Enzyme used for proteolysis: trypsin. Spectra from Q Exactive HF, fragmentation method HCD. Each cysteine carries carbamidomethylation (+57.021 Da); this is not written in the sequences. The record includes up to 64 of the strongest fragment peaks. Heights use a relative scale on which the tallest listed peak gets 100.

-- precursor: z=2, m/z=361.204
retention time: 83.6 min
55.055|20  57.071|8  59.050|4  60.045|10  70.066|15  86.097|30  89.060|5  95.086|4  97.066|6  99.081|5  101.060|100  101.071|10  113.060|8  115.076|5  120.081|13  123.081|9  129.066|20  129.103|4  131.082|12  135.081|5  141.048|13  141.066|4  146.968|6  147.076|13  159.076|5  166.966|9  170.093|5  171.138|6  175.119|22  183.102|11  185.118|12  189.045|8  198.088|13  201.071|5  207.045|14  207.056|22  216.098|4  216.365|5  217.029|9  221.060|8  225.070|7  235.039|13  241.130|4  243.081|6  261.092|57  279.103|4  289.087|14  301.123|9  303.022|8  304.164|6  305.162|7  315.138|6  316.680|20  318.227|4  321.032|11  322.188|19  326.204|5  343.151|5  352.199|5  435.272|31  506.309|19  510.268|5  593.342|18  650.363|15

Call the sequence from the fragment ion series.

The neutral mass of the precursor (m/z 361.204, 2+) is 720.393 Da.

We read the y series from the C-terminus, starting from water plus a proton (19.018):
y1 175.119: +156.101 = R
y2 322.188: +147.069 = F
y3 435.272: +113.084 = L/I
y4 506.309: +71.037 = A
y5 593.342: +87.033 = S
y6 650.363: +57.021 = G
From the last y ion to the whole peptide (MH+): 71.04 = A

The b series goes from the N-terminus, and its starting value is a proton (1.007):
b? 129.066: +128.059 = tentatively Q, or A + G, order unknown
b? 216.098: +87.032 = S

The match is the peptide AGSAIFR. Its calculated mass is 720.392 Da. Caveat: nothing in these steps tells L from I.

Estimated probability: 99%
Ion assignments: y1 at 175.119, y2 at 322.188, y3 at 435.272, y4 at 506.309, y5 at 593.342, y6 at 650.363, b2 at 129.066, b3 at 216.098, y2-17 at 305.162, y6-18(2+) at 316.680, b3-18 at 198.088, a2 at 101.071, precursor-18(2+) at 352.199, imm S at 60.045, imm L/I at 86.097, imm F at 120.081